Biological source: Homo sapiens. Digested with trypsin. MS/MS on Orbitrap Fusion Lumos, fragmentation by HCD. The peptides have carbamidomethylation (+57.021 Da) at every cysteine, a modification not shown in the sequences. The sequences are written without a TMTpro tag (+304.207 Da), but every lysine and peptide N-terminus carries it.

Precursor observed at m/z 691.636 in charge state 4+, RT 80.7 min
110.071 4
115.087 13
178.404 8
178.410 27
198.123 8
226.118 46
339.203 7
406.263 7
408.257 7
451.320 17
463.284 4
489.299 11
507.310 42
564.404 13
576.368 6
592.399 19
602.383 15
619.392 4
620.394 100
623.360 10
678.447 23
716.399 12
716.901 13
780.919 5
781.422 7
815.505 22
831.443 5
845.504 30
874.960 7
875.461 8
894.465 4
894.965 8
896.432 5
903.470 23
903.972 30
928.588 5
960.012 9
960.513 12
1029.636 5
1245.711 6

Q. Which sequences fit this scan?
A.
* TTIPQIGSTEWSETLHNLK [0.99]

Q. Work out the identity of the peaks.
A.
110.071  immonium H
198.123  internal PQ-CO
226.118  internal PQ
339.203  internal IPQ
406.263  b1
408.257  y4++
451.320  y1
489.299  b2-H2O
507.310  b2
564.404  y2
592.399  a3
602.383  b3-H2O
620.394  b3
623.360  y8++
678.447  y3
716.399  y9++
716.901  y9++ iso1
780.919  y10++
781.422  y10++ iso1
815.505  y4
831.443  y11++
845.504  b5
874.960  y12++
875.461  y12++ iso1
894.465  y13-H2O++
894.965  y13-NH3++
903.470  y13++
903.972  y13++ iso1
928.588  y5
960.012  y14++
960.513  y14++ iso1
1029.636  y6
1245.711  y8